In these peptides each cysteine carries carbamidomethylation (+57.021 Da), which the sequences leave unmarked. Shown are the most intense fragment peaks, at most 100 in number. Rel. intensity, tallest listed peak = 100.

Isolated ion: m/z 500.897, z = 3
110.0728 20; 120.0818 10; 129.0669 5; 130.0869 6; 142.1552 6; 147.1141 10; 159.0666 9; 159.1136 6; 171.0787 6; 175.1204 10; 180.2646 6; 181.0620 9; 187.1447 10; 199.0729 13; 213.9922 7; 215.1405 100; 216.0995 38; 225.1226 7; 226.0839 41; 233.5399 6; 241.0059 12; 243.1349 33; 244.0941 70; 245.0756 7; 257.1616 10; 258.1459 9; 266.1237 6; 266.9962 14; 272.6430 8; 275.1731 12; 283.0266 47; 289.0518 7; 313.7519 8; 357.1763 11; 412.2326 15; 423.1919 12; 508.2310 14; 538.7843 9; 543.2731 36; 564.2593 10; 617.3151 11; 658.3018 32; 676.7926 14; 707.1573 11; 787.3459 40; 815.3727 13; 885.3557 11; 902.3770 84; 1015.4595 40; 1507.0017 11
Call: LENELDEDMHQK
Chance of being right: 99%
Modifications: none | Elemental formula: C61H97N17O25S | Source protein: Phenazine biosynthesis-like domain-containing protein (PBLD, P30039) | Location: 26-37 | Neutral mass: 1499.669 Da | Residues the ladder does not order: L1-E2
Identified fragments:
- 147.1141: y1
- 275.1731: y2
- 412.2326: y3
- 543.2731: y4
- 658.3018: y5
- 787.3459: y6
- 902.3770: y7
- 1015.4595: y8
- 508.2310: y8^2
- 243.1349: b2
- 357.1763: b3
- 130.0869: y1-17
- 257.1616: y2-18
- 258.1459: y2-17
- 885.3557: y7-17
- 225.1226: b2-18
- 215.1405: a2
- 216.0995: int EN-28
- 226.0839: int EN-18
- 244.0941: int EN
- 110.0728: imm. H

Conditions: The sample was obtained from Homo sapiens. Fragmented using HCD.